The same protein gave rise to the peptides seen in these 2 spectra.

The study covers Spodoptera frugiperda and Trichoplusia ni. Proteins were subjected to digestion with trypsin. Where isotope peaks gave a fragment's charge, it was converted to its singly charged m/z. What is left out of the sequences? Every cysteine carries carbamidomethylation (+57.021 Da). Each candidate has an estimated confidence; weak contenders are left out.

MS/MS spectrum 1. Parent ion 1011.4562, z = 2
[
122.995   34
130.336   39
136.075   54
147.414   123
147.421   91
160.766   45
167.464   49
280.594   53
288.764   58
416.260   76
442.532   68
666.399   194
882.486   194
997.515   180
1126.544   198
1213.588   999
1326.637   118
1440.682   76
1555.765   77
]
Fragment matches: y3 (416.26), y5 (666.40), y7 (882.49), y8 (997.52), y9 (1126.54), y10 (1213.59), y12 (1440.68), y13 (1555.77), imm. Y (136.08)
Putative IDs: {"YSSEDNISEDSEHLQIR": "99%"}

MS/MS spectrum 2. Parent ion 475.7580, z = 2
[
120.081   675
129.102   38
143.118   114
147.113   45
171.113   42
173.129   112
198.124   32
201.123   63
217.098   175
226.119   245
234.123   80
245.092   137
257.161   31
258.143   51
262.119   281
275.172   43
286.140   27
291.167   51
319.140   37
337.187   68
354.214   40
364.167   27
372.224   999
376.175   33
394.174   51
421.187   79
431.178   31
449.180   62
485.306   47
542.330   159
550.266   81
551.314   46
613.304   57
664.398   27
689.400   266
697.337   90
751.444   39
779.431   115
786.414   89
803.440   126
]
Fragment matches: y1 (147.11), y2 (275.17), y3 (372.22), y4 (485.31), y5 (542.33), y6 (689.40), y7 (803.44), b2 (262.12), y1-18 (129.10), y2-18 (257.16), y2-17 (258.14), y3-18 (354.21), y7-17 (786.41), b2-17 (245.09), b4-17 (449.18), a2 (234.12), int. GI-28 (143.12), int. GI (171.11), int. PQ-28 (198.12), int. PQ (226.12), int. NFG (319.14), imm. F (120.08)
Putative IDs: {"FNFGIPQK": "99%"}

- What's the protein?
  E3 SUMO-protein ligase RanBP2-like (LOC113492734, A0A7E5VD10, Trichoplusia ni).